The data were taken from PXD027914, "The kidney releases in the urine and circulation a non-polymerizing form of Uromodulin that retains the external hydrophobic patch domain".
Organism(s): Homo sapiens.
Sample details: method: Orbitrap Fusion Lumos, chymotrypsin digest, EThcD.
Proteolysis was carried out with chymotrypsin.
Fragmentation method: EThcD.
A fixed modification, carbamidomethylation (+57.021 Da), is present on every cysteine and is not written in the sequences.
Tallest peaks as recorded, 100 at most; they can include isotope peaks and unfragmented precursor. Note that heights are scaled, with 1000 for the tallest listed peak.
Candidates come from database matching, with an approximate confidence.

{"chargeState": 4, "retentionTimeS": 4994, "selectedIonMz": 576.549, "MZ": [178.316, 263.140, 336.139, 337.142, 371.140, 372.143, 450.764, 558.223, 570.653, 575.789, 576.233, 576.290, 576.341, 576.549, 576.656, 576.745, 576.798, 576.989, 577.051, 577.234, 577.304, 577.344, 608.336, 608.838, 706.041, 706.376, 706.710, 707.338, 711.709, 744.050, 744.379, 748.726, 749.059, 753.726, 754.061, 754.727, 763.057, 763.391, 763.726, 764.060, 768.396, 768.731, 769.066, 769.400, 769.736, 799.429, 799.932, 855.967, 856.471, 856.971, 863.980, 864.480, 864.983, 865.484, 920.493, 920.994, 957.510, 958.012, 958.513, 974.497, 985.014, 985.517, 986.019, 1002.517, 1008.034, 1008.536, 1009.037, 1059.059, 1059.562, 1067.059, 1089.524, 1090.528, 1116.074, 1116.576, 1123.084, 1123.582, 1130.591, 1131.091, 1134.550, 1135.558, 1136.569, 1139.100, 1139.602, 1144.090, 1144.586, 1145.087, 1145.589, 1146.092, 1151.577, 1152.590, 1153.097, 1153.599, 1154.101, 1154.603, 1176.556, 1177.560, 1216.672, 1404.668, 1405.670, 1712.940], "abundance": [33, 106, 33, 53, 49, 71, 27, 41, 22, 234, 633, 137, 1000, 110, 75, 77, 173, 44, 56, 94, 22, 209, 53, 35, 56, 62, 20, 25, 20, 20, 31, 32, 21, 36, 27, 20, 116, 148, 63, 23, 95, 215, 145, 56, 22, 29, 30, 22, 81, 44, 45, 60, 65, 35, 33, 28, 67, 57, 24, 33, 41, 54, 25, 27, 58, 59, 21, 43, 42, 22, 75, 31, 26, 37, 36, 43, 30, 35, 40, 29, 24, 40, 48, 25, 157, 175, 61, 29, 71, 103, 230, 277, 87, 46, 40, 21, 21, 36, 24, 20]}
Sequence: GNFEEIGPLDSDLKPRKTTW 99%
Modified residues: none
Elemental formula: C103H159N27O33
Monoisotopic mass: 2302.1594 Da
Backbone bonds with an ion: 12 of 19
Protein match: Retinoid-inducible serine carboxypeptidase (SCPEP1, Q9HB40)
Location: 86-105
Protein's organism: Homo sapiens
Observed mass: 2302.167 Da
Residues the ladder does not order: N2-F3, G7-L9, D12-L13, K14-K17
Labelled peaks: 450.764 is z7^2, 576.549 is parent^4, 576.798 is parent^4 M+1, 577.051 is parent^4 M+2, 577.304 is parent^4 M+3, 608.336 is z10^2, 608.838 is z10^2 M+1, 706.041 is c19^3, 706.376 is c19^3 M+1, 706.710 is c19^3 M+2, 707.338 is c6, 744.050 is z19^3, 744.379 is z19^3 M+1, 768.396 is parent^3, 768.731 is parent^3 M+1, 769.066 is parent^3 M+2, 769.400 is parent^3 M+3, 799.429 is z14^2, 799.932 is z14^2 M+1, 855.967 is z15^2, 863.980 is y15^2, 864.480 is y15^2 M+1, 864.983 is y15^2 M+2, 865.484 is y15^2 M+3, 920.493 is z16^2, 920.994 is z16^2 M+1, 957.510 is c17^2, 958.012 is c17^2 M+1, 958.513 is c17^2 M+2, 974.497 is c9, 985.014 is z17^2, 985.517 is z17^2 M+1, 986.019 is z17^2 M+2, 1008.034 is c18^2, 1008.536 is c18^2 M+1, 1009.037 is c18^2 M+2, 1089.524 is c10, 1090.528 is c10 M+1, 1176.556 is c11, 1177.560 is c11 M+1, 1216.672 is z10+H, 1404.668 is c13, 1405.670 is c13 M+1